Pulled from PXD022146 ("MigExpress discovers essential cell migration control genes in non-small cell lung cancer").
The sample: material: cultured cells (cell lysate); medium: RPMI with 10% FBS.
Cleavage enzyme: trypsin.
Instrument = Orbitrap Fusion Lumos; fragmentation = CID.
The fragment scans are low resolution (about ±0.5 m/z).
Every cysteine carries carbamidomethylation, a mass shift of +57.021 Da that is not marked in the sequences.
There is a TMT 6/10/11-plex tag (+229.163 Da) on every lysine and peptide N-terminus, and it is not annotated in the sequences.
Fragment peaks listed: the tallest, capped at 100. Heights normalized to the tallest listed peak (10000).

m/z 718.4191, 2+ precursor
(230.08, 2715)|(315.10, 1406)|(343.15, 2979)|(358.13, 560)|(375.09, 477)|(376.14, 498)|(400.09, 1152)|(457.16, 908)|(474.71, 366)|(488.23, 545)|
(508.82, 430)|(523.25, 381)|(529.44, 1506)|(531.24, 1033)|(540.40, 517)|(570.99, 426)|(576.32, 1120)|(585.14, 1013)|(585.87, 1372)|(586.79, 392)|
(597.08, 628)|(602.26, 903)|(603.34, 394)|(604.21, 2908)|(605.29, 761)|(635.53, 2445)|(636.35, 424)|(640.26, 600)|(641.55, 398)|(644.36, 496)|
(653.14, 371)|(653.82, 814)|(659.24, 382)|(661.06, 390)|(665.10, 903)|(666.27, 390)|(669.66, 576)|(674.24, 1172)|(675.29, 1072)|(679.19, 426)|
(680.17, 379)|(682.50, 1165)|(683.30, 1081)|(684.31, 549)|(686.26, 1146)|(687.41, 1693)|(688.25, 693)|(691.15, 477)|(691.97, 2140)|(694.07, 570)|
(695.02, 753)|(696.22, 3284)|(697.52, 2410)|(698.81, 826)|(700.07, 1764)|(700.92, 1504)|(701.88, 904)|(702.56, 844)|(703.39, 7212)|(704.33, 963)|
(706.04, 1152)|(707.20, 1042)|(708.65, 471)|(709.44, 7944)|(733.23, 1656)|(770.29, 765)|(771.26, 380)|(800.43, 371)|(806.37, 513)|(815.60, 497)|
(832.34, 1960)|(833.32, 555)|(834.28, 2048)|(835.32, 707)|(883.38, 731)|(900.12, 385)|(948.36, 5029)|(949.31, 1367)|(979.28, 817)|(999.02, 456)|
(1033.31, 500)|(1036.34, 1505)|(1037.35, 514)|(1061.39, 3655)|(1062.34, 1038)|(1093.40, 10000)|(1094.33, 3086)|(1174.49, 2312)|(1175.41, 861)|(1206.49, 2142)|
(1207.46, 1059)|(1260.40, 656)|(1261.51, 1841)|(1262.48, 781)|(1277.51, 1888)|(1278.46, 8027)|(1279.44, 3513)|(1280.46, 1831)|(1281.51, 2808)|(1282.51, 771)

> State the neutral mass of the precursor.
Mass (neutral) 1434.824 Da, computed as (m/z − 1.00728) × 2.

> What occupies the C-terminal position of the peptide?
R (arginine).

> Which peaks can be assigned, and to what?
315.10 → a1
343.15 → b1
375.09 → y3
400.09 → b2
457.16 → b3
488.23 → y4
576.32 → a4
585.14 → y5-NH3
602.26 → y5
603.34 → y5 isotope
604.21 → b4
605.29 → b4 isotope
703.39 → b5
704.33 → b5 isotope
709.44 → precursor-H2O++
733.23 → y6
806.37 → a6
832.34 → y7
833.32 → y7 isotope
834.28 → b6
835.32 → b6 isotope
948.36 → b7
949.31 → b7 isotope
979.28 → y8
1036.34 → y9
1037.35 → y9 isotope
1061.39 → b8
1062.34 → b8 isotope
1093.40 → y10
1094.33 → y10 isotope
1174.49 → b9
1175.41 → b9 isotope
1261.51 → b10
1262.48 → b10 isotope

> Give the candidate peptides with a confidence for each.
LGGFVMNILSR
Chance of being right: 99%